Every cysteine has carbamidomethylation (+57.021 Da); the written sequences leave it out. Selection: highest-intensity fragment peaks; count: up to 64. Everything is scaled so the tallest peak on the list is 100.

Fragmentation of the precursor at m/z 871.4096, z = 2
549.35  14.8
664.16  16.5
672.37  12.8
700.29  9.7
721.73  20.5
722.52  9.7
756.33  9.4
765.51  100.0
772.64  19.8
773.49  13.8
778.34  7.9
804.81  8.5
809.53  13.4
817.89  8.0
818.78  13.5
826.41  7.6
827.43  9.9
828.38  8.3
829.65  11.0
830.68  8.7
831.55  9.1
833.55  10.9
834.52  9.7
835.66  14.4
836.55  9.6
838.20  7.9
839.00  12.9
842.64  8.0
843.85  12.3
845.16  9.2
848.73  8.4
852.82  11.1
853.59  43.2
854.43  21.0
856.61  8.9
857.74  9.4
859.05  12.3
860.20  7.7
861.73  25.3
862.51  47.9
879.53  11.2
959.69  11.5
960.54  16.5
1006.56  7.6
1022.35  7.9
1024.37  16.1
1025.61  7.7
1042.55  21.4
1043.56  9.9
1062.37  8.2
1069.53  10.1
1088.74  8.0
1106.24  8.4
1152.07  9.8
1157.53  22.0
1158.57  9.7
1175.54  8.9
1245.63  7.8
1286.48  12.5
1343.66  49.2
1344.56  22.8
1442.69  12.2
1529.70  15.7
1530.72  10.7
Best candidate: IVSVGEDYNTDSLDSK
Confidence: 99%
Molecular formula: C73H116N18O31 | Mass error: -0.4 ppm | Explained intensity: 43% | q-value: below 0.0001 | Observed mass: 1740.805 Da
Peak labels: y5 549.35, y8 879.53, y9 1042.55, y10 1157.53, y11 1286.48, y12 1343.66, y13 1442.69, y14 1529.70, b7 700.29, b9-NH3 960.54, b11-H2O 1175.54, a7 or y12 2+ 672.37, y7 or y14 2+ 765.51, p-H2O 2+ 862.51, y9 iso1 1043.56, y10 iso1 1158.57, y12 iso1 1344.56, y14 iso1 1530.72

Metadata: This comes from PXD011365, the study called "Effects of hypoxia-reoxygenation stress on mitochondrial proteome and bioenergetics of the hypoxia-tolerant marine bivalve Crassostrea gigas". Species sampled: Magallana gigas. The sample: material: gill mitochondria; extract: phosphoprotein-enriched mitochondrial proteins. Proteins were cut into peptides with trypsin. Expect fragment mass errors of up to 0.5 m/z.